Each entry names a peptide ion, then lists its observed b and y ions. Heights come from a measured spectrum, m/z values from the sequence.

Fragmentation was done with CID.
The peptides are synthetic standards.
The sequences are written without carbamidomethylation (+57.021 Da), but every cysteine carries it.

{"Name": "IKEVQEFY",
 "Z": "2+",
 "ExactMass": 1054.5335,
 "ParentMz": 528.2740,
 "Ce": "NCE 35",
 "mz": [182.08,242.19,329.15,364.20,371.23,437.74,458.19,470.30,471.73,586.25,598.36,685.32,727.40,814.36,874.47,942.46],
 "intensity": [300,90,260,60,30,280,120,220,10,210,300,30,280,160,999,30],
 "ann": ["y1","b2","y2","b6(2+)","b3","b7(2+)","y3","b4","y7(2+)","y4","b5","y5","b6","y6","b7","y7"]}

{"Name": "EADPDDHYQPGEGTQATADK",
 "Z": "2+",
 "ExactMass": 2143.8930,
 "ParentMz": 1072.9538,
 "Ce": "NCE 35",
 "mz": [333.18,434.22,505.26,633.32,643.22,734.37,751.85,756.80,780.28,791.39,809.36,906.87,915.40,920.43,942.39,943.34,972.91,977.45,999.90,1008.43,1074.51,1202.56,1225.48,1354.52,1365.63,1502.69,1617.71,1640.65,1711.68],
 "intensity": [10,20,30,10,20,20,100,140,40,130,130,100,999,20,30,120,50,40,30,40,40,50,10,40,80,60,20,20,10],
 "ann": ["y3","y4","y5","y6","b6","y7","y14(2+)","b14(2+)","b7","y8","y15(2+)","b17(2+)","y17(2+)","y9","b18(2+)","b8","y18(2+)","y10","b19(2+)","y19(2+)","y11","y12","b11","b12","y13","y14","y15","b15","b16"]}

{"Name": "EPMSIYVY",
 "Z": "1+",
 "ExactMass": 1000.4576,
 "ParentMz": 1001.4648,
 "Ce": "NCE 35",
 "mz": [358.14,444.21,445.18,557.30,558.26,644.33,721.32,775.37,820.39],
 "intensity": [25,25,101,25,152,25,392,51,999],
 "ann": ["b3","y3","b4","y4","b5","y5","b6","y6","b7"]}

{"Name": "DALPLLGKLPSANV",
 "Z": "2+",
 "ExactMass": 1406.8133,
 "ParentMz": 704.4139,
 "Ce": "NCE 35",
 "mz": [300.16,390.20,487.25,509.82,510.29,553.33,554.84,588.85,600.34,611.38,623.38,645.87,646.90,680.40,728.43,785.45,808.49,898.54,921.58,1018.63,1105.66,1108.67,1176.70],
 "intensity": [20,20,210,20,50,10,999,40,50,80,280,130,130,50,40,310,40,70,270,10,10,160,40],
 "ann": ["b3","y4","y5","b10(2+)","b5","b11(2+)","y11(2+)","b12(2+)","y6","y12(2+)","b6","b13(2+)","y13(2+)","b7","y7","y8","b8","y9","b9","b10","b11","y11","b12"]}

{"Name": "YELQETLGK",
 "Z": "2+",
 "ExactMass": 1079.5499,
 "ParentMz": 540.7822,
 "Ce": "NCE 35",
 "mz": [204.13,293.11,317.22,394.73,406.20,418.27,547.31,663.30,675.37,764.35,788.45,877.43,917.49,934.45],
 "intensity": [50,490,40,60,80,70,90,30,280,10,999,40,70,10],
 "ann": ["y2","b2","y3","y7(2+)","b3","y4","y5","b5","y6","b6","y7","b7","y8","b8"]}

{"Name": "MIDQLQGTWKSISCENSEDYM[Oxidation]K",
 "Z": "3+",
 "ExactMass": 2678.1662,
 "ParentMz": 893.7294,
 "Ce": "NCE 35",
 "mz": [286.62,294.15,360.16,451.68,457.21,488.22,516.20,572.24,596.22,601.30,639.73,644.82,696.28,701.28,729.36,739.79,744.88,786.38,788.31,803.84,824.89,887.43,902.36,946.44,947.40,975.91,989.95,1031.40,1039.94,1054.47,1073.51,1096.49,1111.99,1160.51,1191.43,1193.52,1201.60,1218.03,1267.04,1274.57,1278.46,1288.64,1391.55,1401.72,1478.58,1488.75],
 "intensity": [20,30,40,20,100,50,20,150,100,210,110,140,100,200,230,90,90,90,150,190,100,40,140,140,160,609,60,470,549,70,130,260,90,210,180,60,50,999,80,60,589,70,20,170,50,50],
 "ann": ["y4(2+)","y2","b3","y7(2+)","y3","b4","y8(2+)","y4","y9(2+)","b5","y10(2+)","b11(2+)","y11(2+)","y5","b6","y12(2+)","b13(2+)","b7","y6","y13(2+)","b14(2+)","b8","y7","b16(2+)","y15(2+)","y16(2+)","b17(2+)","y8","y17(2+)","b18(2+)","b9","y18(2+)","b19(2+)","y19(2+)","y9","b20(2+)","b10","y20(2+)","b21(2+)","y21(2+)","y10","b11","y11","b12","y12","b13"]}